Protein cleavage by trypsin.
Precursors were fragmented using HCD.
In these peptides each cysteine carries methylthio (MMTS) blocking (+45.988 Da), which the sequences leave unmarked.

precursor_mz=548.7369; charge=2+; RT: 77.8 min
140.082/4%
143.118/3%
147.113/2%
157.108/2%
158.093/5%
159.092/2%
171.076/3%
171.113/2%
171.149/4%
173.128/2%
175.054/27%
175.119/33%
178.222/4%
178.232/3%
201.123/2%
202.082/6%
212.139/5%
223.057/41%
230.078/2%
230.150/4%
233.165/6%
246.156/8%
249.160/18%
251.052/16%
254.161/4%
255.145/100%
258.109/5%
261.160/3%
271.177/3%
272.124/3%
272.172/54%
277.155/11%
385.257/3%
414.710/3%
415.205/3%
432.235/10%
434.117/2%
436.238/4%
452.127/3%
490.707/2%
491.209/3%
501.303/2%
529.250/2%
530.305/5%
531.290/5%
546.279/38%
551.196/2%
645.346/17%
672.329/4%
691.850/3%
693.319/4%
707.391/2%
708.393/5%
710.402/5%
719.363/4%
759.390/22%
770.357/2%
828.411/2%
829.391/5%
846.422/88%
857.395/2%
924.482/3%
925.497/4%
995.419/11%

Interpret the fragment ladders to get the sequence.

From precursor m/z 548.7369 and charge 2+, the neutral mass comes to 1095.459 Da.

The y ions, taken from the C-terminus, build up from water plus a proton (19.018):
y1 175.119: +156.101 = R
y2 246.156: +71.037 = A
y3 432.235: +186.079 = W
y4 546.279: +114.044 = N
y5 645.346: +99.067 = V
y6 759.390: +114.044 = N
y7 846.422: +87.032 = S
y8 995.419: +148.997 = C(+45.99)
The whole peptide (MH+) lies 101.05 above the last y ion, matching T

The b ions, taken from the N-terminus, build up from a proton (1.007):
b2 251.052: +250.045 = perhaps C(+45.99) + T (order unknown)
b4 452.127: +201.075 = perhaps N + S (order unknown)
b5 551.196: +99.069 = V

The matching peptide is TCSNVNWAR; 1095.459 Da is its calculated mass.

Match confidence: confident
Interpreted peaks: 175.12 is y1+, 246.16 is y2+, 432.24 is y3+, 546.28 is y4+, 645.35 is y5+, 759.39 is y6+, 846.42 is y7+, 995.42 is y8+, 251.05 is b2+, 452.13 is b4+, 551.20 is b5+, 157.11 is y1-H2O+, 158.09 is y1-NH3+, 415.21 is y3-NH3+, 529.25 is y4-NH3+, 828.41 is y7-H2O+, 829.39 is y7-NH3+, 414.71 is y7-H2O++, 434.12 is b4-H2O+, 223.06 is a2+, 202.08 is SN internal, 159.09 is imm W